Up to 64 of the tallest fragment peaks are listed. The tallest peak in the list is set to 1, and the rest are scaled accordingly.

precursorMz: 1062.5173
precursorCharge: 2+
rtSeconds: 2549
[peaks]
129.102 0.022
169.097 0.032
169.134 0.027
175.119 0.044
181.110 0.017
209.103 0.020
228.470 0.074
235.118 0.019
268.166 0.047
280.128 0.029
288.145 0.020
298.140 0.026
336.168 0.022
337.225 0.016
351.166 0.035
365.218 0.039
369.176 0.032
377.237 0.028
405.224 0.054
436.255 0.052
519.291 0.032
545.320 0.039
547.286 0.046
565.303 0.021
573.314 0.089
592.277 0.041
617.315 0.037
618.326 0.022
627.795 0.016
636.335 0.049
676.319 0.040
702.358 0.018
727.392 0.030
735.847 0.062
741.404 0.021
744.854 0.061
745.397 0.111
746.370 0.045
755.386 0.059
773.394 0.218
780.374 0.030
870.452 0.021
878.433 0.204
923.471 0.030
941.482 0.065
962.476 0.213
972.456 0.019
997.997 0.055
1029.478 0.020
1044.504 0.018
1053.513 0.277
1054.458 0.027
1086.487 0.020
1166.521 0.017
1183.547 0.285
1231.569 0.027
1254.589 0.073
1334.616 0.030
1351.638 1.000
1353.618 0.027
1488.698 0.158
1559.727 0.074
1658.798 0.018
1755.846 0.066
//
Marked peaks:
169.097	internal-AP
175.119	y1
181.110	internal-AH-CO
209.103	internal-AH
235.118	internal-HP
268.166	internal-APV
280.128	b3-H2O
298.140	b3
351.166	b4-H2O
365.218	internal-PAPV
369.176	b4
405.224	internal-PVAH
436.255	internal-PAPVA
547.286	b6-H2O
565.303	b6
573.314	internal-PAPVAH
592.277	y10²⁺
617.315	y4
618.326	b7-H2O
627.795	y11²⁺
636.335	b7
676.319	y12²⁺
735.847	y13-H2O²⁺
744.854	y13²⁺
745.397	a8
755.386	b8-H2O
773.394	b8
780.374	y14²⁺
870.452	b9
878.433	y16²⁺
923.471	b10-H2O
941.482	b10
962.476	y18²⁺
972.456	y7
997.997	y19²⁺
1029.478	y8
1053.513	parent-H2O²⁺
1086.487	y9
1166.521	y10-NH3
1183.547	y10
1254.589	y11
1334.616	y12-NH3
1351.638	y12
1488.698	y13
1559.727	y14
1658.798	y15
1755.846	y16
Matches:
  EAPAPVAHPAPGGPEEQWQR, 0.99
PTMs: none
Formula: C94H138N28O29
Theoretical neutral mass: 2123.0185 Da
Precursor mass error: +0.8 ppm
Explained intensity: 89%
Bonds covered: 15 of 19
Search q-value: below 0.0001
Precursor neutral mass: 2123.020 Da
Order taken from the database: P14-E16, Q17-Q19

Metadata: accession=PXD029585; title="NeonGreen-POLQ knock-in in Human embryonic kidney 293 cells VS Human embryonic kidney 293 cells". Taxonomy: Homo sapiens. Conditions of this sample: strain: HEK-293T; material: nuclear extract; extract: mNeonGreen-Trap immunoprecipitation. The peptides come from proteins digested with trypsin. Instrument: Orbitrap Exploris 480; fragmentation: HCD.